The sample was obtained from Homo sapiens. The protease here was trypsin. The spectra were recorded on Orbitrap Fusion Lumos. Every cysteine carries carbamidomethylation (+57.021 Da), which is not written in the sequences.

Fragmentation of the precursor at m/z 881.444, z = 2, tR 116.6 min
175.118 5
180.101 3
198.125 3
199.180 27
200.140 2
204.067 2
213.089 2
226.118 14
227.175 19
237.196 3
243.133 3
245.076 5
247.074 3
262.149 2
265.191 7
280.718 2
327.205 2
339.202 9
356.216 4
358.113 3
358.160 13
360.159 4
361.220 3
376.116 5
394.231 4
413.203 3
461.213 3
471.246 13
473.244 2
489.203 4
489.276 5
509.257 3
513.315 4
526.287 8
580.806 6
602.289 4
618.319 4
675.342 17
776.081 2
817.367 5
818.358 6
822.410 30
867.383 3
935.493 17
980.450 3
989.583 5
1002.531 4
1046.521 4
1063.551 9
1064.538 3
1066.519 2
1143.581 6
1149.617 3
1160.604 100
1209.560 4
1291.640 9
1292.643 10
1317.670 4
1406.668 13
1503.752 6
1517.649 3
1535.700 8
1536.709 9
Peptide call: LLEDMPQIFGEQVSR - near certain
Modified residues: none; Formula: C77H124N20O25S; Share of listed intensity explained: 78%; Protein's organism: Homo sapiens; Precursor neutral mass: 1760.873 Da; Order taken from the database: none
What each peak is: 175.118 is y1; 198.125 is internal-PQ-CO; 199.180 is a2; 226.118 is internal-PQ; 227.175 is b2; 243.133 is internal-LE; 245.076 is internal-ED; 247.074 is internal-DM; 262.149 is y2; 339.202 is internal-PQI; 356.216 is b3; 358.160 is internal-LED; 361.220 is y3; 376.116 is internal-EDM; 471.246 is b4; 489.203 is internal-LEDM; 489.276 is y4; 580.806 is y10(2+); 602.289 is b5; 618.319 is y5; 675.342 is y6; 822.410 is y7; 935.493 is y8; 1046.521 is y9-NH3; 1063.551 is y9; 1143.581 is y10-NH3; 1160.604 is y10; 1291.640 is y11; 1292.643 is y11 isotope; 1406.668 is y12; 1535.700 is y13; 1536.709 is y13 isotope